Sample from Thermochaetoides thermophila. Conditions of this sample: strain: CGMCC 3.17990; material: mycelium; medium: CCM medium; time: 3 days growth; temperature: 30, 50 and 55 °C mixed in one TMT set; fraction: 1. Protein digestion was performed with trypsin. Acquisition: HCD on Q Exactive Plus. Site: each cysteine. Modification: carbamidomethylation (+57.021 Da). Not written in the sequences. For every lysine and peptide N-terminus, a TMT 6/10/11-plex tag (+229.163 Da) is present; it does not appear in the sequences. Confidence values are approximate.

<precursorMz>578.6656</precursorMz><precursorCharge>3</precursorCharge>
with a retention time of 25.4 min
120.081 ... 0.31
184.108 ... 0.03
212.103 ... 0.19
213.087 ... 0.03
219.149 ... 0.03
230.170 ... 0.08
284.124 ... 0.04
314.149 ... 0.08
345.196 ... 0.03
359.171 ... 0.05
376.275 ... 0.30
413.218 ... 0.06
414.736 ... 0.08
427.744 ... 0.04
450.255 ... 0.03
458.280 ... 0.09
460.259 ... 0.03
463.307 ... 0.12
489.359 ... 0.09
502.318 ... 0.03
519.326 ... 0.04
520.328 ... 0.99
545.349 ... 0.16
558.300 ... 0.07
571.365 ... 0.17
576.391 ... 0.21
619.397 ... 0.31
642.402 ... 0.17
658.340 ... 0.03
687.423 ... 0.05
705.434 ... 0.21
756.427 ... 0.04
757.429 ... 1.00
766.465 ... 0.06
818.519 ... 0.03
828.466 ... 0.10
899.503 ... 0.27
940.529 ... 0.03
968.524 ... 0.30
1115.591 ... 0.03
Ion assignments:
  120.081 F immonium
  184.108 PN-CO internal
  212.103 PN internal
  213.087 DP internal
  230.170 intact tag
  284.124 ADP internal
  345.196 b1
  359.171 PNF internal
  376.275 y1
  458.280 b2
  463.307 y2
  502.318 y3-H2O
  520.328 y3
  571.365 b3
  619.397 y4
  642.402 b4
  757.429 b5
  766.465 y5
  940.529 a7
  968.524 b7
  1115.591 b8
Candidate sequences: {"DLIADPNFVGSK": "very high, 99%"}
Formula: C73[13C]8H130N16[15N]2O23
Monoisotopic mass: 1732.9765 Da
Precursor error: -0.9 ppm
Matched intensity: 72%
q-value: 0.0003
Protein: Phosphoglucomutase (CTHT_0010310, G0S0K2)
Measured neutral mass: 1732.975 Da
Order not fixed by the main ion series: P6-N7